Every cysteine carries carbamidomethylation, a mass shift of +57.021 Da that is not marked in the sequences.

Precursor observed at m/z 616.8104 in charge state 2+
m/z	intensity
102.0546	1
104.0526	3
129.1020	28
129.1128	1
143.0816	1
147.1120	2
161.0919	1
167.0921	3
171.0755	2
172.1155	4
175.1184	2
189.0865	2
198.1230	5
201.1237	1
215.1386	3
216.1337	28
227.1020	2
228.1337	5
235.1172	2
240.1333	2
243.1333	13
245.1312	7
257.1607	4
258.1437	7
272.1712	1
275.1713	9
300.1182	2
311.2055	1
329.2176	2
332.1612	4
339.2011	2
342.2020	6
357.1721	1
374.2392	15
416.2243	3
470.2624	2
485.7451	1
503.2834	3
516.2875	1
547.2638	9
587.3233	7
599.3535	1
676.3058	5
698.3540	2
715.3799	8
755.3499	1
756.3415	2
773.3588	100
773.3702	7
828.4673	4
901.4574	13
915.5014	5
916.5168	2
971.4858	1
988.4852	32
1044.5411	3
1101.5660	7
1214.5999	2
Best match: MLSKPEMGSPR [firm, 99%]
Mass error: +0.8 ppm; Share of listed intensity explained: 58%; Observed mass: 1231.606 Da
Ions assigned:
| m/z | ion |
|---|---|
| 102.0546 | immonium E |
| 104.0526 | immonium M |
| 129.1128 | immonium R |
| 175.1184 | y1 |
| 198.1230 | int. SK-H2O |
| 201.1237 | int. LS |
| 216.1337 | int. SK |
| 227.1020 | int. PE |
| 245.1312 | b2 |
| 272.1712 | y2 |
| 311.2055 | int. LSK-H2O |
| 329.2176 | int. LSK |
| 332.1612 | b3 |
| 416.2243 | y4 |
| 485.7451 | y9-H2O^2 |
| 547.2638 | y5 |
| 676.3058 | y6 |
| 755.3499 | y7-H2O |
| 773.3588 | y7 |
| 901.4574 | y8 |
| 988.4852 | y9 |
| 1101.5660 | y10 |

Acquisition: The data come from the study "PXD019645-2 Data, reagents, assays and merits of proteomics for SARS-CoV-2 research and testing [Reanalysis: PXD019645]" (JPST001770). Enzymatic digestion was performed using trypsin. Which instrument? Orbitrap Fusion Lumos.